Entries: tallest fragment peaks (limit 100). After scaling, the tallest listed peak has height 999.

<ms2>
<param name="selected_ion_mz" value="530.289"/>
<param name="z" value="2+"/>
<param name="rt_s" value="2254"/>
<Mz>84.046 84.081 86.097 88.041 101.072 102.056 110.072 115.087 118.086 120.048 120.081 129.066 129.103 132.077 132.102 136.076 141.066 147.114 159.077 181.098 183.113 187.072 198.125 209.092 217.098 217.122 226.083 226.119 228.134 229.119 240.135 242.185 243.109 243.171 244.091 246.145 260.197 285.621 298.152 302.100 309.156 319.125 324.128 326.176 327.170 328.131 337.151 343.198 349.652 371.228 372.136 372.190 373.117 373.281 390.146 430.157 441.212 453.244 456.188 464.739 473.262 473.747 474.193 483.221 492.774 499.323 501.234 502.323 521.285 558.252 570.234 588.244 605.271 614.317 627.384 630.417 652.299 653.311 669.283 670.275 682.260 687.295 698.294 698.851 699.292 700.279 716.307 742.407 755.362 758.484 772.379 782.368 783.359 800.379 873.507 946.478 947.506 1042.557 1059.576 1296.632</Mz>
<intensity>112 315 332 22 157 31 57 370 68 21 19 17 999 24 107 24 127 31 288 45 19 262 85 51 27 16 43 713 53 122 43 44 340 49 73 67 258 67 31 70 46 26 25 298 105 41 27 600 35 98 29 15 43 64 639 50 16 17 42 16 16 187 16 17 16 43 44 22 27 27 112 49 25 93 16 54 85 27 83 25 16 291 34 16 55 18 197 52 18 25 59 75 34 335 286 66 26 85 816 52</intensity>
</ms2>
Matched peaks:
- y1+ +I, 132.102
- y2+ +K, 260.197
- y3+ +I, 373.281
- y4+ +E, 502.323
- y5+ +K, 630.417
- y6+ +Q, 758.484
- y7+ +D, 873.507
- b2+ +GE, 187.072
- b3+ +D, 302.100
- b4+ +Q, 430.157
- b5+ +K, 558.252
- b6+ +E, 687.295
- b7+ +I, 800.379
- b8++ +K, 464.739
- y2-H2O+, 242.185
- y2-NH3+, 243.171
- y6-NH3++, 371.228
- y8-H2O++, 492.774
- b6-H2O+, 669.283
- b6-NH3+, 670.275
- b7-H2O+, 782.368
- b7-NH3+, 783.359
- a2+, 159.077
- precursor-H2O++, 521.285
- precursor+, 1059.576
- int DQK, 372.190
- int KEIK, 499.323
- int EDQK, 501.234
- E-H2O immonium, 84.046
- K-NH3 immonium, 84.081
- L/I immonium, 86.097
- D immonium, 88.041
- Q immonium, 101.072
- E immonium, 102.056
Possible sequences:
* GEDQKEIKI, probability 99%
Molecular formula: C45H78N12O17; Calculated mass: 1058.5608 Da; Cleavages seen: 7 of 8; Protein's organism: Homo sapiens; Order taken from the database: G1-E2

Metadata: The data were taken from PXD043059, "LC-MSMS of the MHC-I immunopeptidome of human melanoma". The biological source of the sample is Homo sapiens. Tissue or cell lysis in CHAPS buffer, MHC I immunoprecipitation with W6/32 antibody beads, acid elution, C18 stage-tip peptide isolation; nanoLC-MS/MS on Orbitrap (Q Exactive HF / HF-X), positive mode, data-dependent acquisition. Sample details: extract: MHC class I immunoprecipitated peptides. Digestion: none; peptides measured without protease treatment.